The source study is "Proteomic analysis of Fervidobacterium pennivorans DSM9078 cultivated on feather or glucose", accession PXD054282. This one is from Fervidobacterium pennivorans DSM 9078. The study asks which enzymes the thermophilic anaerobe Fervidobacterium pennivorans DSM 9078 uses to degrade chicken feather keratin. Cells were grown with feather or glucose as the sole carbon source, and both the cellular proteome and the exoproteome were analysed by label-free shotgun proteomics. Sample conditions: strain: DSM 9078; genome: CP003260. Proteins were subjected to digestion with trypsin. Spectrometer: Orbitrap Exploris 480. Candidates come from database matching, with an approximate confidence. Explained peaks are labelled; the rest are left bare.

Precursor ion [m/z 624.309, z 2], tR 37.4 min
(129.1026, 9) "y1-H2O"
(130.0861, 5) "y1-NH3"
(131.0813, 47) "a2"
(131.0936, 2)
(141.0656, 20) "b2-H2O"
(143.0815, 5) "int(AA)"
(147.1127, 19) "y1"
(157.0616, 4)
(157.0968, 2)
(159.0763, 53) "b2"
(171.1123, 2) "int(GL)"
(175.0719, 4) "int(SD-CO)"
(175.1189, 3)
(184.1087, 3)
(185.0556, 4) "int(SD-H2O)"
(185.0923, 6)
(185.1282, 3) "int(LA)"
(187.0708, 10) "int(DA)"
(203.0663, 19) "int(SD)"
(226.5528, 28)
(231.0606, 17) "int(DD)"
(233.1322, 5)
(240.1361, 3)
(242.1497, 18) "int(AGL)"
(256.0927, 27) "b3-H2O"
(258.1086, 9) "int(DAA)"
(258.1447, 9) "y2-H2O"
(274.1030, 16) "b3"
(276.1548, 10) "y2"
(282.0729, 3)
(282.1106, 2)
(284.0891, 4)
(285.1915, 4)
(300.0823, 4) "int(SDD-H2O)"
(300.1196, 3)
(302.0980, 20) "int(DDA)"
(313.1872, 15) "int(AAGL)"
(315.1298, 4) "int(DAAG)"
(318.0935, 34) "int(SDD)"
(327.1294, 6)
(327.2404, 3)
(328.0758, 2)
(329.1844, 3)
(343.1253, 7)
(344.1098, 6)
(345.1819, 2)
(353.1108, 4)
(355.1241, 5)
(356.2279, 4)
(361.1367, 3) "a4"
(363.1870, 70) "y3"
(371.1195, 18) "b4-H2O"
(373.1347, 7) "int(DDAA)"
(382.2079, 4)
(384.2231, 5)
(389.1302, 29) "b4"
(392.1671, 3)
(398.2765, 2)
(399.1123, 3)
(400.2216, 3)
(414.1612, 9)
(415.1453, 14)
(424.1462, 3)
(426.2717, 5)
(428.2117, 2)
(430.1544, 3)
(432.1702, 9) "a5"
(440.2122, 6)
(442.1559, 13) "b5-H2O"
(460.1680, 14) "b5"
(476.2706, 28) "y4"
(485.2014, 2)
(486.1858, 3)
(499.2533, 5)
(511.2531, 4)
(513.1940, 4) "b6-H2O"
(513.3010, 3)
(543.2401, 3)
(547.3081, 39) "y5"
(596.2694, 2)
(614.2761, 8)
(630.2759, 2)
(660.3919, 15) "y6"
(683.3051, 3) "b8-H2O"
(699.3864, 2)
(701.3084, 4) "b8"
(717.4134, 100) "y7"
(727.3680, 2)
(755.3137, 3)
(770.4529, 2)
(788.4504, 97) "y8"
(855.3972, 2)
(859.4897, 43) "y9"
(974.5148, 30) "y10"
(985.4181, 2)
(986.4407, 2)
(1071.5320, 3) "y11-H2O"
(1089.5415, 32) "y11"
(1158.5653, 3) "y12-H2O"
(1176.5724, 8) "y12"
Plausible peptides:
  ASDDAAGLAISEK: 99%
Molecular formula: C51H86N14O22
Calculated mass: 1246.6041 Da
Bond coverage: 12 of 12
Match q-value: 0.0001
Observed mass: 1246.603 Da
Order not fixed by the main ion series: none